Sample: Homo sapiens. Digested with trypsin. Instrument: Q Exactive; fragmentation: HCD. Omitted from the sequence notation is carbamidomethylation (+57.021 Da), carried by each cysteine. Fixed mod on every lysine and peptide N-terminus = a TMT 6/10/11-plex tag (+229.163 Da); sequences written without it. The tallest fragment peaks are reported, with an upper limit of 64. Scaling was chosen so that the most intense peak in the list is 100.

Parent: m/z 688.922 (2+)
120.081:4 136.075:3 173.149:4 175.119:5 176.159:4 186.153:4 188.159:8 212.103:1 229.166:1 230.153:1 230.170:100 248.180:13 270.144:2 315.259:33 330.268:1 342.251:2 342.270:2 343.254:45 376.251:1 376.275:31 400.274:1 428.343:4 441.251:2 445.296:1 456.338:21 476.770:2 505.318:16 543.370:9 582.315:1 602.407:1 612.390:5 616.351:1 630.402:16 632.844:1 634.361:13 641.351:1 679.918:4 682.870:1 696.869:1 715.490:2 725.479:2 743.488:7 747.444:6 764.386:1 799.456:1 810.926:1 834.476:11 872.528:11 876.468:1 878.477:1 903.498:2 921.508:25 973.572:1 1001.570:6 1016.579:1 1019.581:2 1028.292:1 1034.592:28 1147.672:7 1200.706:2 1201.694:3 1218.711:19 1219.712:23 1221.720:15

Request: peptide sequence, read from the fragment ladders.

A precursor at m/z 688.922 with charge 2+ means a neutral mass of 1375.829 Da.

Start at 19.018 (water plus a proton) and follow the y series from the C-terminus:
y1 376.275: +357.257 = K(+229.16)
y2 505.318: +129.043 = a gap consistent with E
y3 634.361: +129.043 = E
y4 747.444: +113.083 = L/I
y5 834.476: +87.032 = S
y6 921.508: +87.032 = S
y7 1034.592: +113.084 = L/I
Delta (MH+ - last y): 342.24 = L/I with the terminal +229.16

Here is the b series, read from the N-terminus and starting from a proton (1.007):
b1 343.254: +342.247 = L/I with the terminal +229.16
b2 456.338: +113.084 = L/I
b3 543.370: +87.032 = S
b4 630.402: +87.032 = S
b5 743.488: +113.086 = L/I
b6 872.528: +129.040 = E
b7 1001.570: +129.042 = a gap consistent with E
Last b ion to MH+ minus water: 357.26 = K(+229.16)

So far the sequence reads LLSSLE(129.042 Da)K, with masses in place of the unread parts. Any L could be I.

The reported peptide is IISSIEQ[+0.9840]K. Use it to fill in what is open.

Q[+0.9840] weighs 129.043, for the gap of 129.042.
The peptide's calculated mass is 1375.833 Da.

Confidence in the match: firm
Assigned peaks: cleaved tag at 230.170, a1 at 315.259, b1 at 343.254, y1 at 376.275, a2 at 428.343, b2 at 456.338, y2 at 505.318, b3 at 543.370, a4 at 602.407, b4-H2O at 612.390, y3-H2O at 616.351, b4 at 630.402, y3 at 634.361, precursor-H2O++ at 679.918, a5 at 715.490, b5-H2O at 725.479, b5 at 743.488, y4 at 747.444, y5 at 834.476, b6 at 872.528, y6-H2O at 903.498, y6 at 921.508, a7 at 973.572, b7 at 1001.570, y7-H2O at 1016.579, y7 at 1034.592